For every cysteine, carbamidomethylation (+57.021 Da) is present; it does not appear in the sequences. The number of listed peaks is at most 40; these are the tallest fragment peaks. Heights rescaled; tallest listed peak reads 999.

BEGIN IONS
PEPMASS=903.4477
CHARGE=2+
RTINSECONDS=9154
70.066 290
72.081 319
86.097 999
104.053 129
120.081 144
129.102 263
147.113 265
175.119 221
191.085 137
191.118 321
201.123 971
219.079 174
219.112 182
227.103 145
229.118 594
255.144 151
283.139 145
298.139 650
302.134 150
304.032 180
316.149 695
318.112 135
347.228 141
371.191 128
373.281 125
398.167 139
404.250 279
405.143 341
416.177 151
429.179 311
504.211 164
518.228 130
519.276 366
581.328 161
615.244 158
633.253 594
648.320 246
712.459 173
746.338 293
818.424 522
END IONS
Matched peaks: 147.113 -> y1+ | 347.228 -> y3+ | 404.250 -> y4+ | 519.276 -> y5+ | 648.320 -> y6+ | 818.424 -> y8+ | 229.118 -> b2+ | 316.149 -> b3+ | 504.211 -> b5+ | 633.253 -> b6+ | 746.338 -> b7+ | 129.102 -> y1-H2O+ | 298.139 -> b3-H2O+ | 429.179 -> b4-H2O+ | 615.244 -> b6-H2O+ | 201.123 -> a2+ | 191.085 -> internal SM-CO | 219.079 -> internal SM | 318.112 -> internal MGE | 405.143 -> internal SMGE | 86.097 -> immonium L/I | 104.053 -> immonium M
Proposed peptide: DISMGEILEGLEDGSLK
P(correct): 0.99
Other candidates: n/a
Elemental formula: C76H128N18O30S; Monoisotopic mass: 1804.8764 Da; Error: +2.4 ppm; Protein: Branched-chain-amino-acid transaminase (CNAG_05664, J9W4B8); Residues: 312-328; Organism: Cryptococcus neoformans; Precursor neutral mass: 1804.881 Da

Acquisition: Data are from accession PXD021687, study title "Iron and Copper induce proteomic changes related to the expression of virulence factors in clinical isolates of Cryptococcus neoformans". The biological material was derived from Cryptococcus neoformans VNI. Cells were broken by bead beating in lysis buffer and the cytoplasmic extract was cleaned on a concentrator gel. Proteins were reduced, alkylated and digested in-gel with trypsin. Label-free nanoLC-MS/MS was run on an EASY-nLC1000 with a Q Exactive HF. Conditions of this sample: strain: clinical isolate 2807 (VNI); material: cytoplasmic protein extract of yeast cells; medium: minimal medium. Protease for the digest: trypsin. The experiment used Q Exactive HF as its mass spectrometer.